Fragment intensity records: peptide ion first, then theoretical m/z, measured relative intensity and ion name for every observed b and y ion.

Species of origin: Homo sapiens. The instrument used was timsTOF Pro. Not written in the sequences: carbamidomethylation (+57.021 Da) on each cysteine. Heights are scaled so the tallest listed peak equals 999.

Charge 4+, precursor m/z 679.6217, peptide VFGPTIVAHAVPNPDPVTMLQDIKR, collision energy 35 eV
moz = 247.14 | int = 565 | ann = b_2
moz = 304.17 | int = 603 | ann = b_3
moz = 386.74 | int = 264 | ann = y_6++
moz = 416.30 | int = 452 | ann = y_3
moz = 497.28 | int = 999 | ann = b_10++
moz = 502.27 | int = 217 | ann = b_5
moz = 502.78 | int = 481 | ann = y_8++
moz = 531.32 | int = 622 | ann = y_4
moz = 546.81 | int = 613 | ann = b_11++
moz = 552.32 | int = 424 | ann = y_9++
moz = 600.84 | int = 914 | ann = y_10++
moz = 658.36 | int = 622 | ann = y_11++
moz = 659.38 | int = 641 | ann = y_5
moz = 706.88 | int = 434 | ann = y_12++
moz = 763.90 | int = 236 | ann = y_13++
moz = 772.47 | int = 565 | ann = y_6
moz = 812.43 | int = 226 | ann = y_14++
moz = 903.51 | int = 377 | ann = y_7
moz = 993.55 | int = 792 | ann = b_10
moz = 1001.53 | int = 254 | ann = y_18++
moz = 1004.56 | int = 396 | ann = y_8
moz = 1051.06 | int = 528 | ann = y_19++
moz = 1103.62 | int = 217 | ann = y_9
moz = 1107.61 | int = 226 | ann = y_20++
moz = 1200.68 | int = 462 | ann = y_10
moz = 1315.70 | int = 207 | ann = y_11

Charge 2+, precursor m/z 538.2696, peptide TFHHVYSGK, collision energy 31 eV
moz = 291.17 | int = 298 | ann = y_3
moz = 454.23 | int = 999 | ann = y_4
moz = 523.24 | int = 670 | ann = b_4
moz = 553.30 | int = 372 | ann = y_5
moz = 622.31 | int = 553 | ann = b_5
moz = 690.36 | int = 617 | ann = y_6
moz = 827.42 | int = 446 | ann = y_7

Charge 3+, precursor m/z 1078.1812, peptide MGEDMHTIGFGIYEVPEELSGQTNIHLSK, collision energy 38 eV
moz = 234.14 | int = 295 | ann = y_2
moz = 318.11 | int = 371 | ann = b_3
moz = 347.23 | int = 828 | ann = y_3
moz = 484.29 | int = 542 | ann = y_4
moz = 542.79 | int = 533 | ann = y_10++
moz = 564.18 | int = 105 | ann = b_5
moz = 645.29 | int = 352 | ann = b_12++
moz = 711.41 | int = 466 | ann = y_6
moz = 726.82 | int = 209 | ann = b_13++
moz = 776.90 | int = 552 | ann = y_14++
moz = 791.34 | int = 514 | ann = b_14++
moz = 802.29 | int = 95 | ann = b_7
moz = 840.87 | int = 999 | ann = b_15++
moz = 940.52 | int = 400 | ann = y_8
moz = 972.49 | int = 361 | ann = y_17++
moz = 997.54 | int = 847 | ann = y_9
moz = 1018.44 | int = 200 | ann = b_18++
moz = 1074.98 | int = 390 | ann = b_19++
moz = 1084.57 | int = 400 | ann = y_10
moz = 1118.50 | int = 866 | ann = b_20++
moz = 1119.46 | int = 818 | ann = b_10
moz = 1159.59 | int = 361 | ann = y_21++
moz = 1266.65 | int = 304 | ann = y_23++
moz = 1289.57 | int = 285 | ann = b_12
moz = 1318.59 | int = 238 | ann = b_24++
moz = 1375.13 | int = 200 | ann = b_25++

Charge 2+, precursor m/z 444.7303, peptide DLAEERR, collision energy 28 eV
moz = 229.12 | int = 275 | ann = b_2
moz = 300.16 | int = 974 | ann = b_3
moz = 331.22 | int = 924 | ann = y_2
moz = 429.20 | int = 599 | ann = b_4
moz = 460.26 | int = 861 | ann = y_3
moz = 589.31 | int = 999 | ann = y_4
moz = 660.34 | int = 662 | ann = y_5
moz = 714.34 | int = 999 | ann = b_6

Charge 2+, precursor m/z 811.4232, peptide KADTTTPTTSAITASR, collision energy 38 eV
moz = 315.17 | int = 709 | ann = b_3
moz = 333.19 | int = 526 | ann = y_3
moz = 416.21 | int = 107 | ann = b_4
moz = 434.24 | int = 408 | ann = y_4
moz = 517.26 | int = 279 | ann = b_5
moz = 547.32 | int = 290 | ann = y_5
moz = 618.31 | int = 924 | ann = b_6
moz = 618.36 | int = 387 | ann = y_6
moz = 705.39 | int = 806 | ann = y_7
moz = 715.36 | int = 666 | ann = b_7
moz = 806.44 | int = 311 | ann = y_8
moz = 816.41 | int = 107 | ann = b_8
moz = 907.48 | int = 258 | ann = y_9
moz = 1004.49 | int = 591 | ann = b_10
moz = 1004.54 | int = 999 | ann = y_10
moz = 1075.53 | int = 118 | ann = b_11
moz = 1105.58 | int = 730 | ann = y_11
moz = 1206.63 | int = 258 | ann = y_12
moz = 1307.68 | int = 344 | ann = y_13
moz = 1360.70 | int = 344 | ann = b_14

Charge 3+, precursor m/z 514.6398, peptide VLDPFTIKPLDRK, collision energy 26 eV
moz = 303.21 | int = 182 | ann = y_2
moz = 314.69 | int = 155 | ann = y_5++
moz = 328.19 | int = 178 | ann = b_3
moz = 418.24 | int = 42 | ann = y_3
moz = 435.28 | int = 193 | ann = y_7++
moz = 485.81 | int = 276 | ann = y_8++
moz = 531.32 | int = 106 | ann = y_4
moz = 559.34 | int = 204 | ann = y_9++
moz = 572.31 | int = 136 | ann = b_5
moz = 607.87 | int = 999 | ann = y_10++
moz = 628.38 | int = 643 | ann = y_5
moz = 665.38 | int = 530 | ann = y_11++
moz = 673.36 | int = 223 | ann = b_6
moz = 721.92 | int = 272 | ann = y_12++
moz = 756.47 | int = 174 | ann = y_6
moz = 869.56 | int = 159 | ann = y_7
moz = 970.60 | int = 166 | ann = y_8
moz = 1117.67 | int = 159 | ann = y_9
moz = 1214.73 | int = 170 | ann = y_10